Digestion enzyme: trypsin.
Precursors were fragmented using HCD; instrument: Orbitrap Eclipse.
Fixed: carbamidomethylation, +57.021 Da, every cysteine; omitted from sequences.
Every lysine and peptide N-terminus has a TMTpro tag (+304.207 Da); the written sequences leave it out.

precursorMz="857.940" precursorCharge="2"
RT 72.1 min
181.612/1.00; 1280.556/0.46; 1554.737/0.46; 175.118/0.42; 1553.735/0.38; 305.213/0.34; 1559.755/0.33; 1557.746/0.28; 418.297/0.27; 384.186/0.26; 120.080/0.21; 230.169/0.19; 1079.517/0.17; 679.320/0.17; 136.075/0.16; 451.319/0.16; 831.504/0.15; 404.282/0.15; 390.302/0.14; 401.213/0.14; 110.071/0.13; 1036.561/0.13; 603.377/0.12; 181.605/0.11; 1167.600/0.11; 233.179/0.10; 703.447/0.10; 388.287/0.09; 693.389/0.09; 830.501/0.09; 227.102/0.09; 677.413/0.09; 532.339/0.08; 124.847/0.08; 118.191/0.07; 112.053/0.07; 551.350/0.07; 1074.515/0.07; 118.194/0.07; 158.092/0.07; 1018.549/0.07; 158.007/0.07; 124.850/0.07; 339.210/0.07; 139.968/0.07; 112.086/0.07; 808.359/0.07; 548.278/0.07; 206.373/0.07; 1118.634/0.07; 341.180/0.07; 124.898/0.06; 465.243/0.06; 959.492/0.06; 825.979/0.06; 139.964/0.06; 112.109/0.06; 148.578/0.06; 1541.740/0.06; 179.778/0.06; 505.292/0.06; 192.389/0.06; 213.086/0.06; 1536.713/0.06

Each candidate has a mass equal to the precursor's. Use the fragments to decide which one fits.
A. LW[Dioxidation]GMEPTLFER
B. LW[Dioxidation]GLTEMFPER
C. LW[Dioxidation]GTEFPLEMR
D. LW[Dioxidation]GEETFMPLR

Which one? B, LW[Dioxidation]GLTEMFPER. The number of matched b and y ions is 4 for A, 10 for B, 6 for C and 4 for D.

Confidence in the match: 0.90
Fragment assignments: 175.118 -> y1 +R, 401.213 -> y3 +PE, 548.278 -> y4 +F, 679.320 -> y5 +M, 808.359 -> y6 +E, 1079.517 -> y9 +GLT, 418.297 -> b1 +L, 693.389 -> b3 +W[Dioxidation]G, 1036.561 -> b6 +LTE, 1167.600 -> b7 +M, 158.092 -> y1-17, 384.186 -> y3-17, 1280.556 -> y10-17, 1018.549 -> b6-18, 390.302 -> a1, 112.086 -> R-17 immonium, 120.080 -> F immonium, 305.213 -> tag ion